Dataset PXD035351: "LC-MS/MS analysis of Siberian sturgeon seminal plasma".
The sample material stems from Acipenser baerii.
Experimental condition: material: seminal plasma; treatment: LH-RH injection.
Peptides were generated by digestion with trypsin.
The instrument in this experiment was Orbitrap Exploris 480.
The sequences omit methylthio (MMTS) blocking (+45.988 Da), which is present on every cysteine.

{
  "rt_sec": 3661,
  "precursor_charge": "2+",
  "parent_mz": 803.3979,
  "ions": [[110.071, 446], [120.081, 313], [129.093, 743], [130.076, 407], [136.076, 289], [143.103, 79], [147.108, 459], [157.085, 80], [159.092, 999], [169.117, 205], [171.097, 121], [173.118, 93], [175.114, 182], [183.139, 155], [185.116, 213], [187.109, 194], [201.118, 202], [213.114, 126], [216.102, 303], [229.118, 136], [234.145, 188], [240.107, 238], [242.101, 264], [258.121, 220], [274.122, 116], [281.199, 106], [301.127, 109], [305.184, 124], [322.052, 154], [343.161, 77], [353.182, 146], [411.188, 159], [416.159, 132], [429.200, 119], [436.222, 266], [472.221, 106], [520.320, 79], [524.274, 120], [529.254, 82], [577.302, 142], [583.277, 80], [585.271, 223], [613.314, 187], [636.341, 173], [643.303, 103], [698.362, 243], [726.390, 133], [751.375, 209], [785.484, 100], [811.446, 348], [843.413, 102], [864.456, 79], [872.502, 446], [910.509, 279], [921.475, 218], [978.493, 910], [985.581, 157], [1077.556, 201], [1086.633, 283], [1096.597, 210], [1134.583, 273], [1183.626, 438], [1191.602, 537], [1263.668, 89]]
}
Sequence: IN(+0.98)WGGVGGIDSIMASK
Certainty: 0.98
Modifications: deamidation on N2
Formula: C70H112N18O23S
Calculated monoisotopic mass: 1604.7868 Da
Share of listed intensity explained: 32%
Backbone bonds with an ion: 12 of 15
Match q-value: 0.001
Protein match: Uncharacterized protein (EOD39_20582, A0A444UV08)
Residues: 83-98
Neutral mass: 1604.781 Da
Residues the ladder does not order: I1-N2, S11-I12, S15-K16
Labelled peaks: {"234.145": "y2", "305.184": "y3", "436.222": "y4", "636.341": "y6", "751.375": "y7", "864.456": "y8", "921.475": "y9", "978.493": "y10", "1077.556": "y11", "1134.583": "y12", "1191.602": "y13", "229.118": "b2", "472.221": "b4", "301.127": "internal-WGG", "343.161": "internal-GGID", "416.159": "internal-N(+0.98)WGG", "159.092": "Imm-W"}